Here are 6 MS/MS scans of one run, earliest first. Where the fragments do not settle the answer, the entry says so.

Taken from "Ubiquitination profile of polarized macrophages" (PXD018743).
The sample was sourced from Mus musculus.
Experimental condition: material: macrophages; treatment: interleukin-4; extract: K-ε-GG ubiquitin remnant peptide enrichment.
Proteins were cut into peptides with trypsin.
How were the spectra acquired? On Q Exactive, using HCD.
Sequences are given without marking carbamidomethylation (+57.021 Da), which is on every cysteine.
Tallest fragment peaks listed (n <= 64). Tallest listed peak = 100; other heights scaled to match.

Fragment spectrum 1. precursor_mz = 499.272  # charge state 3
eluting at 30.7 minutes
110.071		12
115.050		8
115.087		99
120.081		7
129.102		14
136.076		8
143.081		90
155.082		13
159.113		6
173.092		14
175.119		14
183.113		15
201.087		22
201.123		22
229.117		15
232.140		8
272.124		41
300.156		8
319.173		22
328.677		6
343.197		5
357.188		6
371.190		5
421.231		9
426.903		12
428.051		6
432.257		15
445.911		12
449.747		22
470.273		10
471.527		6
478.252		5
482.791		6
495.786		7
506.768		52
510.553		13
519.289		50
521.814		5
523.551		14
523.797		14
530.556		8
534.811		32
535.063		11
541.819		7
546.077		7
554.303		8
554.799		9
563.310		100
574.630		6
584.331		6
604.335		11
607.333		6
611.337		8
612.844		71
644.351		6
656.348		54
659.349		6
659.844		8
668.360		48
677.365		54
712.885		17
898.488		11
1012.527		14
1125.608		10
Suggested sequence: AAEVLNK[GG]HSLSGR - 0.99
Calculated monoisotopic mass: 1494.7903 Da
Intensity explained: 78%
Backbone bonds with an ion: 12 of 12
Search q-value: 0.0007
Taxon: Mus musculus
Assigned peaks: [(175.12, "y1"), (232.14, "y2"), (319.17, "y3"), (432.26, "y4"), (519.29, "y5"), (656.35, "y6"), (328.68, "y6++"), (898.49, "y7"), (449.75, "y7++"), (1012.53, "y8"), (506.77, "y8++"), (1125.61, "y9"), (563.31, "y9++"), (612.84, "y10++"), (677.37, "y11++"), (712.89, "y12++"), (143.08, "b2"), (272.12, "b3"), (371.19, "b4"), (554.30, "y9-H2O++"), (554.80, "y9-NH3++"), (604.34, "y10-NH3++"), (668.36, "y11-H2O++"), (115.09, "a2"), (343.20, "a4"), (173.09, "internal AE-CO"), (183.11, "internal SL-H2O"), (201.09, "internal AE"), (201.12, "internal SL"), (229.12, "internal EV"), (300.16, "internal AEV"), (357.19, "internal NK[GG]"), (470.27, "internal LNK[GG]"), (607.33, "internal LNK[GG]H"), (110.07, "Imm-H")]

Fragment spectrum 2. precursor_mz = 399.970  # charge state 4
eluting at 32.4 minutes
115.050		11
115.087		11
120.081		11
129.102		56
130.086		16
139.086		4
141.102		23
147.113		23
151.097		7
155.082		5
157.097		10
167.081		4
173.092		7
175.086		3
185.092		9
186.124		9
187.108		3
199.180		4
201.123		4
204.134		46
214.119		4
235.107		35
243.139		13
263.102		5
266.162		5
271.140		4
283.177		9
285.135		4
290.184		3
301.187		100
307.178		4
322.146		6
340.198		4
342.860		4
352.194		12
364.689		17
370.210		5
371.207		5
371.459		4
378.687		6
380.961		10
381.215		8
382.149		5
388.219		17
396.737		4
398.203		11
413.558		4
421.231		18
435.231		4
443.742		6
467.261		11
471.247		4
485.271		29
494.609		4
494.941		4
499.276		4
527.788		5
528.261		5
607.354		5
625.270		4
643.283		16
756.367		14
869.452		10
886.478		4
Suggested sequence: DFHKDILK[GG]PSPGK picked at isotope +1 - 0.99
Calculated monoisotopic mass: 1594.8467 Da
Intensity explained: 70%
Backbone bonds with an ion: 10 of 12
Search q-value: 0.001
Taxon: Mus musculus
Assigned peaks: [(147.11, "y1"), (204.13, "y2"), (301.19, "y3"), (151.10, "y3++"), (388.22, "y4"), (485.27, "y5"), (243.14, "y5++"), (263.10, "b2"), (528.26, "b4"), (643.28, "b5"), (322.15, "b5++"), (756.37, "b6"), (378.69, "b6++"), (869.45, "b7"), (435.23, "b7++"), (129.10, "y1-H2O"), (130.09, "y1-NH3"), (186.12, "y2-H2O"), (187.11, "y2-NH3"), (283.18, "y3-H2O"), (370.21, "y4-H2O"), (467.26, "y5-H2O"), (382.15, "b3-H2O"), (625.27, "b5-H2O"), (235.11, "a2"), (155.08, "internal PG"), (157.10, "internal PS-CO"), (167.08, "internal PS-H2O"), (185.09, "internal PS"), (266.16, "internal HK"), (285.14, "internal FH"), (340.20, "internal K[GG]P"), (120.08, "Imm-F")]

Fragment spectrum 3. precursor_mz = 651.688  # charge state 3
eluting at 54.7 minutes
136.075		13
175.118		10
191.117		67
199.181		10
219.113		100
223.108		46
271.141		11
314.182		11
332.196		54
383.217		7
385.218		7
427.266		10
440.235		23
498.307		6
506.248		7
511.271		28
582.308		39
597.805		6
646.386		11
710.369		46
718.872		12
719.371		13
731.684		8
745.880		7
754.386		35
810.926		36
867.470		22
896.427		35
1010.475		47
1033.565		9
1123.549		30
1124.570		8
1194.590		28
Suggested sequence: AFLLAK[GG]ALNGEQAAGHAR picked at isotope +1 - 0.99
Calculated monoisotopic mass: 1951.0388 Da
Intensity explained: 86%
Backbone bonds with an ion: 14 of 17
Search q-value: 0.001
Taxon: Mus musculus
Assigned peaks: [(175.12, "y1"), (383.22, "y3"), (440.24, "y4"), (511.27, "y5"), (582.31, "y6"), (710.37, "y7"), (896.43, "y9"), (1010.48, "y10"), (1123.55, "y11"), (1194.59, "y12"), (597.81, "y12++"), (718.87, "y13++"), (754.39, "y14++"), (810.93, "y15++"), (867.47, "y16++"), (219.11, "b2"), (332.20, "b3"), (745.88, "y14-NH3++"), (314.18, "b3-H2O"), (427.27, "b4-H2O"), (498.31, "b5-H2O"), (191.12, "a2"), (271.14, "internal QAA"), (385.22, "internal AK[GG]A"), (719.37, "y13++ isotope")]

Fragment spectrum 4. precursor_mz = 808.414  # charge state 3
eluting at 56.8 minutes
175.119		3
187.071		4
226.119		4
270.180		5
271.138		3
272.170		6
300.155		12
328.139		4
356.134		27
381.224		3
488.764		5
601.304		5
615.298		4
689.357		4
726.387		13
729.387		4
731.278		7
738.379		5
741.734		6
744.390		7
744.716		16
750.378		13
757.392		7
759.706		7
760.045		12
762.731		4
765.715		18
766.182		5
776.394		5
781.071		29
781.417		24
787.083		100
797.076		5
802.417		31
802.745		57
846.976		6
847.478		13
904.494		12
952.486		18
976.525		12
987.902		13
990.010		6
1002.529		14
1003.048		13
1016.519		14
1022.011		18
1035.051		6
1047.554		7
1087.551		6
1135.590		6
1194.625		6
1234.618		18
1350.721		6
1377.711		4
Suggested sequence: HW[Dioxidation]M[Oxidation]LDKLTGVFAPRPSTGPHK - 0.40
Assigned peaks: [(381.22, "y3"), (976.53, "y9"), (488.76, "y9++"), (1047.55, "y10"), (1194.63, "y11"), (1350.72, "y13"), (726.39, "y14++"), (846.98, "y16++"), (904.49, "y17++"), (356.13, "b2"), (731.28, "b5"), (615.30, "b10++"), (1022.01, "b18++"), (328.14, "a2")]

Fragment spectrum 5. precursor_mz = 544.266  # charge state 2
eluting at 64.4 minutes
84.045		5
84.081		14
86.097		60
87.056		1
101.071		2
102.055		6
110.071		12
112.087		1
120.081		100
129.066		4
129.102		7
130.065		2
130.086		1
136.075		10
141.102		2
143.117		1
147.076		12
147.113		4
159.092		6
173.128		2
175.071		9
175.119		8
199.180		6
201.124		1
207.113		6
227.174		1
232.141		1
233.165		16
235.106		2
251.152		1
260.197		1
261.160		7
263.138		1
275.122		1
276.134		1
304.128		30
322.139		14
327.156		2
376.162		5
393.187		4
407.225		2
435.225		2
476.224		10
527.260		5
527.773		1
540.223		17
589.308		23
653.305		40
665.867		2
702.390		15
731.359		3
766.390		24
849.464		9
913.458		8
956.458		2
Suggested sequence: SSFLIM[Oxidation]W[Dioxidation]R - 0.90
Calculated monoisotopic mass: 1086.5168 Da
Intensity explained: 82%
Backbone bonds with an ion: 6 of 7
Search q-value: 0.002
Taxon: Mus musculus
Assigned peaks: [(175.12, "y1"), (393.19, "y2"), (540.22, "y3"), (653.31, "y4"), (327.16, "y4++"), (766.39, "y5"), (913.46, "y6"), (175.07, "b2"), (322.14, "b3"), (435.23, "b4"), (376.16, "y2-NH3"), (476.22, "y3-CH4SO"), (589.31, "y4-CH4SO"), (702.39, "y5-CH4SO"), (849.46, "y6-CH4SO"), (304.13, "b3-H2O"), (147.08, "a2"), (407.23, "a4"), (199.18, "internal LI-CO"), (207.11, "internal SF-CO"), (227.17, "internal LI"), (233.17, "internal FL-CO"), (235.11, "internal SF"), (261.16, "internal FL"), (86.10, "Imm-L/I"), (112.09, "Imm-R-NH3"), (120.08, "Imm-F"), (159.09, "Imm-W")]

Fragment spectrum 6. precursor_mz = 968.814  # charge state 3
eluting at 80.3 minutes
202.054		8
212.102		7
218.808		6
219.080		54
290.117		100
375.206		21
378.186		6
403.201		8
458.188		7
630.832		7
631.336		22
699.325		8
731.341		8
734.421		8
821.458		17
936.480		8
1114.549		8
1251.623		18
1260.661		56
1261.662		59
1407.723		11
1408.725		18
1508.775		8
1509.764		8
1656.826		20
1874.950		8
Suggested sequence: AM[Oxidation]ALPSSGEGLAFFTFPNIDSPTK[GG]FK picked at isotope +1 - 0.60 / AM[Oxidation]ALPSSGEGLAFFTFPN[Deamidated]IDSPTK[GG]FK - 0.25
Taxon: Mus musculus
Assigned peaks (best match): [(734.42, "y5"), (821.46, "y6"), (936.48, "y7"), (1260.66, "y10"), (630.83, "y10++"), (1407.72, "y11"), (1508.78, "y12"), (219.08, "b2"), (290.12, "b3"), (403.20, "b4"), (731.34, "b8"), (375.21, "a4"), (212.10, "internal PN"), (458.19, "internal PSSGE"), (631.34, "y10++ isotope"), (1261.66, "y10 isotope"), (1408.73, "y11 isotope")]